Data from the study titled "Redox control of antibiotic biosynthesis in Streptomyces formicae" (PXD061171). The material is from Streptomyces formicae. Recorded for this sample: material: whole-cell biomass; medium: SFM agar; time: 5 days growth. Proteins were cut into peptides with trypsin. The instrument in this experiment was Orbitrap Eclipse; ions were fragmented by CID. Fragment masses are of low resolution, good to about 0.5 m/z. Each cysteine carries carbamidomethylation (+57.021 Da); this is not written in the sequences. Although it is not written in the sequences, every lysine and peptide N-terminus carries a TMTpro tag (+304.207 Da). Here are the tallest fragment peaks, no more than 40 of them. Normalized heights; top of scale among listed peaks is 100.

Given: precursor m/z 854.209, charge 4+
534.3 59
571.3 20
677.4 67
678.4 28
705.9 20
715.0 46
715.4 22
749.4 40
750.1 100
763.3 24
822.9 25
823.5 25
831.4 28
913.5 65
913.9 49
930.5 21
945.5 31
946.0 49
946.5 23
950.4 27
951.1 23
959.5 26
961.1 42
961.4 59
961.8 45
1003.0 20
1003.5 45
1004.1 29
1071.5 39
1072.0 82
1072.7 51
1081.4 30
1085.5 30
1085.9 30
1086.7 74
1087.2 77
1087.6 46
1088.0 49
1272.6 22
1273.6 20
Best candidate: NDPEAVQTIHDGTSFPYAGKPEK
Confidence: fairly confident
PTMs: only the fixed ones; Formula: C134[13C]21H240N32[15N]6O47; Calculated monoisotopic mass: 3412.8085 Da; Intensity explained: 44%; Bond coverage: 8 of 22; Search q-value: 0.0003; Protein match: Putative penicillin acylase (KY5_1558c, A0A291Q500); Organism: Streptomyces formicae; Measured neutral mass: 3412.807 Da; Stretches of unproven order: N1-D2, P3-A5, Q7-I9, G12-F15, P16-K20, P21-K23
Interpreted peaks: 534.3 is b2, 677.4 is y3, 678.4 is y3 isotope, 705.9 is b10++, 715.0 is y14+++, 749.4 is y8++, 763.3 is b11++, 822.9 is y9++ or y17-H2O+++, 831.4 is b5, 913.5 is b20+++ or b6-NH3, 930.5 is b6, 946.0 is y12++, 950.4 is b15-NH3++ or b15-H2O++, 961.1 is y21+++, 1003.5 is y13++, 1072.0 is y14++, 1272.6 is b9, 1273.6 is b9 isotope